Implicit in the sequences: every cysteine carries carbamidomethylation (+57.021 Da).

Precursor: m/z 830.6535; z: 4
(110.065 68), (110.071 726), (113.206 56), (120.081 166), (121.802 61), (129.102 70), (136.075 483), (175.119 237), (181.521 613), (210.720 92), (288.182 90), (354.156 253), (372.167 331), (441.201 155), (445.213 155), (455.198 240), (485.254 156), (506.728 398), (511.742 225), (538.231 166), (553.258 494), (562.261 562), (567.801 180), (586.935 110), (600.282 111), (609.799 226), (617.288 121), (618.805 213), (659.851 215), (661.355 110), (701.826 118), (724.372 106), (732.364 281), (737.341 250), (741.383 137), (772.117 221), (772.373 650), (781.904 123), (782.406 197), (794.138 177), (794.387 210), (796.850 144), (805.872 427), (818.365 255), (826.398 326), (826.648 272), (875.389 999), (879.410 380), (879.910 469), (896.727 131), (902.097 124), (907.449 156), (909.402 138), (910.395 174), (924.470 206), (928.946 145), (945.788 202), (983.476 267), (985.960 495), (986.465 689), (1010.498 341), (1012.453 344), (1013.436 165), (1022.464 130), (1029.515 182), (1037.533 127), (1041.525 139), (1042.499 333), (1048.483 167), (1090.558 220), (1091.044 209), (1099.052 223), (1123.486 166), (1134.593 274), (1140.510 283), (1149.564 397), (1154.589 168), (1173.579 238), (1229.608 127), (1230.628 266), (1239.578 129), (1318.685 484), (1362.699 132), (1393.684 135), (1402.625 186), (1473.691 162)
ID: FSHLDGDHLTLLNVFHAYVQHGGGSPESER (0.99)
Mods: none | Elemental formula: C147H215N43O46 | Calculated mass: 3318.5806 Da | Backbone bonds with an ion: 20 of 29 | Precursor neutral mass: 3318.585 Da | Residues whose order the peaks leave open: F1-H3, G6-H8, G23-S25, P26-E29
Fragment annotation:
175.119 → y1 +R
617.288 → y5
818.365 → y8 +GGS
875.389 → y9 +G
1012.453 → y10 +H
506.728 → y10++
1140.510 → y11 +Q
1239.578 → y12 +V
1402.625 → y13 +Y
701.826 → y13++
1473.691 → y14 +A
737.341 → y14++
805.872 → y15++ +H
879.410 → y16++ +F
928.946 → y17++ +V
985.960 → y18++ +N
1042.499 → y19++ +L
1099.052 → y20++ +L
1149.564 → y21++ +T
907.449 → y25+++
945.788 → y26+++ +D
983.476 → y27+++ +L
372.167 → b3 +FSH
485.254 → b4 +L
600.282 → b5 +D
909.402 → b8 +GDH
455.198 → b8++
1022.464 → b9 +L
511.742 → b9++
562.261 → b10++ +T
618.805 → b11++ +L
732.364 → b13++ +LN
781.904 → b14++ +V
1090.558 → b19++
1154.589 → b20++ +Q
1123.486 → y11-NH3
796.850 → y15-H2O++
354.156 → b3-H2O
553.258 → b10-H2O++
609.799 → b11-H2O++
826.398 → precursor-NH3++++
110.071 → immonium H
120.081 → immonium F
136.075 → immonium Y
782.406 → b14++ isotope
826.648 → precursor-NH3++++ isotope
879.910 → y16++ isotope
986.465 → y18++ isotope

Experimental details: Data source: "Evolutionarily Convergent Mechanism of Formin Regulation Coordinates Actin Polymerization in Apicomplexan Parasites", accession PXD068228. The analysed material came from Toxoplasma gondii ME49. Conditions of this sample: strain: ME49; extract: in-gel tryptic digest. For digestion, trypsin was used. The mass spectrometer was Orbitrap Eclipse.